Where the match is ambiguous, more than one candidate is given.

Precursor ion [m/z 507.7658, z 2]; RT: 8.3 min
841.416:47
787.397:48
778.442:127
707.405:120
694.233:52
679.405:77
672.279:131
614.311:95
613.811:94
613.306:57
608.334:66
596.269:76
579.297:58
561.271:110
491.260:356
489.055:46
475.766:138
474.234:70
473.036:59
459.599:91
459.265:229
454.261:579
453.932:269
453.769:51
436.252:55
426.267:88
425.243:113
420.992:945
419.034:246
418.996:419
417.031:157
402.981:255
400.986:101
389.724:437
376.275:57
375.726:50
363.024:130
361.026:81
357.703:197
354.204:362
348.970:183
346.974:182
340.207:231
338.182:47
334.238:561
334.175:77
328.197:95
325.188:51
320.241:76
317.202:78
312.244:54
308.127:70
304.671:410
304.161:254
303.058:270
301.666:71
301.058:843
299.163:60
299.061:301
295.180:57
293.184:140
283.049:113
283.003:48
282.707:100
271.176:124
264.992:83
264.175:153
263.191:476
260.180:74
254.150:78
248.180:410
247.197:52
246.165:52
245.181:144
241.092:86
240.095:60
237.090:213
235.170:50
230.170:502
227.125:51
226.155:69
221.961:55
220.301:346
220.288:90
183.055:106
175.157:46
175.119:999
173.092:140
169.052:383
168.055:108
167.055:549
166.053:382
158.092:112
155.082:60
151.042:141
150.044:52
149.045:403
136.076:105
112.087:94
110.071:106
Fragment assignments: 166.053 y1; 237.090 y2; 308.127 y3; 561.271 y6; 317.202 b1; 454.261 b2; 608.334 b4; 304.671 b4++; 707.405 b5; 354.204 b5++; 778.442 b6; 389.724 b6++; 425.243 b7++; 173.092 y2-CH4SO; 436.252 b2-H2O; 426.267 a2; 679.405 a5; 475.766 precursor-CH4SO++; 110.071 imm(H); 230.170 cleaved tag
Candidate: [TMT6plex]-SHPGVAAM[Oxidation]
Certainty: high
Modified residues: a TMT 6/10/11-plex tag on the N-terminus and oxidation on M8
Elemental formula: C40[13C]4H72N11[15N]O13S
Precursor mass error: +0.3 ppm
Intensity explained: 23%
Cleavages seen: 6 of 7
Observed mass: 1013.517 Da

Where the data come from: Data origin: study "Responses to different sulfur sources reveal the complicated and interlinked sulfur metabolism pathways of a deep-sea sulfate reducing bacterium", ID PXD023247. The sample comes from Oceanidesulfovibrio marinus. A sulfate-reducing bacterium isolated from deep-sea cold seep sediment was grown in sulfate-reducing medium with different added sulfur sources (sulfate, thiosulfate, sulfite, sulfide) or incubated in situ at a cold seep versus the laboratory, and its proteome was compared by TMT-labelled quantitative proteomics. The runs are high-pH reverse-phase fractions of a pooled TMT-labelled peptide mixture. Conditions of this sample: run type: fraction series; strain: CS1; material: cells. Proteins were cut into peptides with trypsin. The spectra come from Q Exactive Plus, and fragmentation was by HCD.